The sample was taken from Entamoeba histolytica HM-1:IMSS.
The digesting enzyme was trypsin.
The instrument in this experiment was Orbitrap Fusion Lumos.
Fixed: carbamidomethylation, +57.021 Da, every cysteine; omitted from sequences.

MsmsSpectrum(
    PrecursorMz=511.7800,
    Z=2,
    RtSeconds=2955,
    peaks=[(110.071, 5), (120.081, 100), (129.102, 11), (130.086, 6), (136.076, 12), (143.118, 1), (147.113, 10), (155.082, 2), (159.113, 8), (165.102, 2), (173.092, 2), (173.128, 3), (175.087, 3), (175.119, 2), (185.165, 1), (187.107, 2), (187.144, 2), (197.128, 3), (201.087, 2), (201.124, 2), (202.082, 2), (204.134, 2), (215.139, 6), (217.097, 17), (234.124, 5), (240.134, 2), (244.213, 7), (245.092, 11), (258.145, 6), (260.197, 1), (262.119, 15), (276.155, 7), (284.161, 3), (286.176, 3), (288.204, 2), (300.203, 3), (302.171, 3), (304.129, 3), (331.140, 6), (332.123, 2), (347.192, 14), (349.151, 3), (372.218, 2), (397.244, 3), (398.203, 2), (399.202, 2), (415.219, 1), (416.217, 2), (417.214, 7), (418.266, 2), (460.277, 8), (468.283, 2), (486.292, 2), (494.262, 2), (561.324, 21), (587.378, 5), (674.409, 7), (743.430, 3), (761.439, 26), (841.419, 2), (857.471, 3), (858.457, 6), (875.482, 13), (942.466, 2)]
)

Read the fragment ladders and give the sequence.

Given a precursor m/z of 511.7800 and a charge of 2+, the neutral mass equals 1021.545 Da.

y ions: C-terminus first, starting mass water plus a proton (19.018):
y1 147.113: +128.095 = K
y2 276.155: +129.042 = E
y3 347.192: +71.037 = A
y4 460.277: +113.085 = L/I
y5 561.324: +101.047 = T
y6 674.409: +113.085 = L/I
y7 761.439: +87.030 = S
y8 875.482: +114.043 = N
Remainder from the last y ion to MH+: 147.07 = F

Start at 1.007 (a proton) and follow the b series from the N-terminus:
b2 262.119: +261.112 = perhaps F + N (order unknown)
b3 349.151: +87.032 = S

matched_peptide = FNSLTLAEK; calculated_mass = 1021.544 Da. The steps do not tell L from I, so the letters chosen there are not shown by the ladders.

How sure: 99%
Peak annotations: 147.11 y1, 276.16 y2, 347.19 y3, 460.28 y4, 561.32 y5, 674.41 y6, 761.44 y7, 875.48 y8, 262.12 b2, 349.15 b3, 129.10 y1-H2O, 130.09 y1-NH3, 258.15 y2-H2O, 743.43 y7-H2O, 372.22 y7-H2O^2+, 857.47 y8-H2O, 858.46 y8-NH3, 245.09 b2-NH3, 331.14 b3-H2O, 332.12 b3-NH3, 234.12 a2, 173.09 AE-CO internal, 173.13 SL-CO internal, 187.14 LT-CO internal, 197.13 LT-H2O internal, 201.09 AE internal, 201.12 SL internal, 202.08 NS internal, 215.14 LT internal, 284.16 SLT-H2O internal, 286.18 TLA internal, 302.17 SLT internal, 415.22 TLAE internal, 416.22 NSLT internal, 120.08 imm. F